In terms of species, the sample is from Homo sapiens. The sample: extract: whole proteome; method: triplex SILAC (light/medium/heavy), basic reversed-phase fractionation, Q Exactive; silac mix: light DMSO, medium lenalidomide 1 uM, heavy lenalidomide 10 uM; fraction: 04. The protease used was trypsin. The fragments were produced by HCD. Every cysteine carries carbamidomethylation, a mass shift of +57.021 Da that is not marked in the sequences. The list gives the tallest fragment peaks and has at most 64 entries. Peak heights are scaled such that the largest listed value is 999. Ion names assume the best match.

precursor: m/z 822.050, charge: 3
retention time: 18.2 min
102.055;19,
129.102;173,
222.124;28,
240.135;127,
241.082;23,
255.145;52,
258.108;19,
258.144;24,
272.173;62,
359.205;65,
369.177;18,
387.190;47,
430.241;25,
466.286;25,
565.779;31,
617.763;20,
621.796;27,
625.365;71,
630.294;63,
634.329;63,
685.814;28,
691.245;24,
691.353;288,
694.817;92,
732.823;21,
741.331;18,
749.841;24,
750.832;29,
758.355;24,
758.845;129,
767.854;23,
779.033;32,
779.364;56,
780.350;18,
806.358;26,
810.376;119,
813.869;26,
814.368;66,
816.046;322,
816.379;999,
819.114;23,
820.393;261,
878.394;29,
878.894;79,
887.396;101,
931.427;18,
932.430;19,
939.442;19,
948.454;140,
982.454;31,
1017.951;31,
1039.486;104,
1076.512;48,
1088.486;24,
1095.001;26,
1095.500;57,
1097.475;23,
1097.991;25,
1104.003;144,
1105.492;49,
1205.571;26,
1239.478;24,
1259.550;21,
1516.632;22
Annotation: 272.173: y2+ +PR, 359.205: y3+ +S, 430.241: y4+ +A, 634.329: y6+ +GF, 691.353: y7+ +G, 820.393: y8+ +E, 948.454: y9+ +Q, 1076.512: y10+ +Q, 1205.571: y11+ +E, 982.454: y17++, 1039.486: y18++ +N, 1104.003: y19++ +E, 779.033: y20+++ +K, 258.144: b2+ +EK, 387.190: b3+ +E, 565.779: b9++, 630.294: b10++ +E, 694.817: b11++ +E, 758.845: b12++ +Q, 887.396: b14++ +QE, 1017.951: b17++ +GGF, 255.145: y2-NH3+, 931.427: y9-NH3+, 1095.001: y19-H2O++, 1095.500: y19-NH3++, 240.135: b2-H2O+, 369.177: b3-H2O+, 685.814: b11-H2O++, 749.841: b12-H2O++, 813.869: b13-H2O++, 814.368: b13-NH3++, 878.394: b14-H2O++, 878.894: b14-NH3++, 1088.486: b19-NH3++, 102.055: a1+, 816.046: parent-H2O+++, 816.379: parent-NH3+++, 258.108: EQ internal, 779.364: y20+++ isotope, 932.430: y9-NH3+ isotope
Match: EKENSKREEEEQQEGGFASPR
Probability: 99%
Mods: none
Chemical formula: C100H158N32O41
Order not fixed by the main ion series: S5-E9, G16-F17, P20-R21